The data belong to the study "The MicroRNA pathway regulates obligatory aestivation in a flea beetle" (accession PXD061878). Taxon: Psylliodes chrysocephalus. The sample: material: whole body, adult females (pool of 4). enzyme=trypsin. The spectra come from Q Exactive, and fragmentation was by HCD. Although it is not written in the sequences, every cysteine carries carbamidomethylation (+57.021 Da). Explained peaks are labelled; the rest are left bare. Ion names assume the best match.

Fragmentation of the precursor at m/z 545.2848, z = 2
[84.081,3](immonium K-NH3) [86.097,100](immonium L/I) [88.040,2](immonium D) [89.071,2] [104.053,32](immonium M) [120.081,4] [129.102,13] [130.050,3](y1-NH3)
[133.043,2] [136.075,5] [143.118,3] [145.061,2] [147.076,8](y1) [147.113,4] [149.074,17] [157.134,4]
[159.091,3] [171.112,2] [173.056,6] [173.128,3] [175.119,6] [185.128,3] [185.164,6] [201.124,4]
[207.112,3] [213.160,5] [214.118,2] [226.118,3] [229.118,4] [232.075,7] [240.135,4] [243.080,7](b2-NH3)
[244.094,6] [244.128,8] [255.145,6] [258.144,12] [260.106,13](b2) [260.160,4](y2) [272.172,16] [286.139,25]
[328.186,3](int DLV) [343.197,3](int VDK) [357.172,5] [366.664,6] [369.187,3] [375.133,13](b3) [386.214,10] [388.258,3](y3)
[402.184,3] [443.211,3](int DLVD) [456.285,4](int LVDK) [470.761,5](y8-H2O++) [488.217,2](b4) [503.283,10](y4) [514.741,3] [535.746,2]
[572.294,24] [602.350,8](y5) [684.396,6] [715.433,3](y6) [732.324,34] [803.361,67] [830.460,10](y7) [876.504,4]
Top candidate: MQDLVDKLQ
Estimated confidence: 99%
Mods: none | Molecular formula: C46H80N12O16S | Share of listed intensity explained: 40% | Protein match: Myosin heavy chain, muscle (PSYICH_LOCUS1747, A0A9P0CBR1) | Observed mass: 1088.555 Da | Peptide ends: one end was not made by the enzyme | Residues whose order the peaks leave open: M1-Q2